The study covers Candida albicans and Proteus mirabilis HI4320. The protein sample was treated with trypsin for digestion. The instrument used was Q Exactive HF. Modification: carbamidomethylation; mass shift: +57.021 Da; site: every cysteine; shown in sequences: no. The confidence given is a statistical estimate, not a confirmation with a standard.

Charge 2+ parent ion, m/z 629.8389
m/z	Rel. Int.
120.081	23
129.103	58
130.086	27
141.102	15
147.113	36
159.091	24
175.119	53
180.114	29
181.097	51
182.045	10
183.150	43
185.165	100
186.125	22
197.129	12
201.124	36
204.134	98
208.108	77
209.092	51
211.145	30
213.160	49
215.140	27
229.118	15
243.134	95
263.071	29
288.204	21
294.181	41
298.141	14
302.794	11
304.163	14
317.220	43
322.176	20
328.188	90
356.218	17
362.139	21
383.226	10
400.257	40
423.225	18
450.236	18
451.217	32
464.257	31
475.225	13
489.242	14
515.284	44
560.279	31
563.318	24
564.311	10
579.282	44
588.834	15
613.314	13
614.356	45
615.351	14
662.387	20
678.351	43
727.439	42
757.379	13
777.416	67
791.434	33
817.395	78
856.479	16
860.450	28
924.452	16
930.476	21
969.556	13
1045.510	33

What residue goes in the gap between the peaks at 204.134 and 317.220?
The distance between the peaks is 113.086, which fits the residue mass of leucine or isoleucine (L/I), 113.084.

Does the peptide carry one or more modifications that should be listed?
Yes (oxidation on M8).

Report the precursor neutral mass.
Neutral mass: 1257.663 Da; formula: (m/z − 1.00728) × 2.

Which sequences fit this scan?
QPLELVDM(ox)LGK
Certainty: very high
Runners-up: none in contention

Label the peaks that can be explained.
y2+ at 204.134; b2-H2O+ at 208.108; b7-H2O+ at 777.416; y1-H2O+ at 129.103; b2-NH3+ at 209.092; y6-CH4SO+ at 614.356; y5-CH4SO+ at 515.284; y5+ at 579.282; y6+ at 678.351; y3+ at 317.220; y7-CH4SO+ at 727.439; y4-CH4SO+ at 400.257; y1+ at 147.113; y7+ at 791.434; b4-NH3+ at 451.217; y4+ at 464.257; y1-NH3+ at 130.086; b5-H2O+ at 563.318; y2-H2O+ at 186.125; int VDM(ox) at 362.139; b6-H2O+ at 662.387; b3-NH3+ at 322.176; b4-H2O+ at 450.236; int LEL at 356.218; y8-CH4SO+ at 856.479; b8-H2O+ at 924.452; int LVDM(ox) at 475.225
Apparently also in the isolation window: VIDIWAAANER, 2+, precursor 629.33. Ions: y1+ at 175.119; b2+ at 213.160; y2+ at 304.163; b3+ at 328.188; y4+ at 489.242; y5+ at 560.279; y7+ at 817.395; y8+ at 930.476; y9+ at 1045.510